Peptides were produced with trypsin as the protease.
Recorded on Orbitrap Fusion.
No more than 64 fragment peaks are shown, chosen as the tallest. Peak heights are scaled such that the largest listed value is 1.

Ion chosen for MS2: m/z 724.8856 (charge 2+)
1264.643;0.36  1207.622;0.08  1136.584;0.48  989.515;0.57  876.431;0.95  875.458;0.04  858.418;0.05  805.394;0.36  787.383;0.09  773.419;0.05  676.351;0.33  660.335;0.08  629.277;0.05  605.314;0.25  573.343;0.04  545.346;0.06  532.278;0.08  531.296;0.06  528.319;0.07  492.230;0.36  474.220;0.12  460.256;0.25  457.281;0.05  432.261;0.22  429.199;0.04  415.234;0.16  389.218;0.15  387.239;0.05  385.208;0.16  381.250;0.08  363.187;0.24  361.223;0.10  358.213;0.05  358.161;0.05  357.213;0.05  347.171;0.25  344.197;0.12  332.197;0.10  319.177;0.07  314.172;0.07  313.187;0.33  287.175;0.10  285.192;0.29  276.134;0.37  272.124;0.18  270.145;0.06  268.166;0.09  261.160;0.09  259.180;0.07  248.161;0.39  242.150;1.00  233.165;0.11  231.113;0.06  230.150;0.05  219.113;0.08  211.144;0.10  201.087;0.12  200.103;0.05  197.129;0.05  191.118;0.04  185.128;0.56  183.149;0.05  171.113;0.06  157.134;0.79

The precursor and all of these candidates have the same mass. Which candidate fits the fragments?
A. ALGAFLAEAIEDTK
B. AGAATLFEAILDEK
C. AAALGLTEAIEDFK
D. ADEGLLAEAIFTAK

Selected: A, ALGAFLAEAIEDTK. Matching the b and y ions to the spectrum gives 17 for A, 1 for B, 0 for C and 0 for D.

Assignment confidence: almost certain, 99%
Ions assigned: b3 (242.150) | y8 (876.431) | a2 (157.134) | y9 (989.515) | b2 (185.128) | y10 (1136.584) | y2 (248.161) | GAF internal (276.134) | y12 (1264.643) | y4 (492.230) | y7 (805.394) | b4 (313.187) | y6 (676.351) | a4 (285.192) | b5 (460.256) | y5 (605.314) | y3 (363.187) | a5 (432.261) | AEA internal (272.124) | LAEA internal (385.208) | LGAF internal (389.218) | AE internal (201.087) | y4-H2O (474.220) | FL-CO internal (233.165) | AFL internal (332.197) | FL internal (261.160) | y7-H2O (787.383) | AF internal (219.113) | y11 (1207.622) | LAE internal (314.172) | a6 (545.346) | LG internal (171.113) | y2-H2O (230.150) | IED internal (358.161) | y8-H2O (858.418) | b8 (773.419) | AF-CO internal (191.118) | b6 (573.343) | AIED internal (429.199)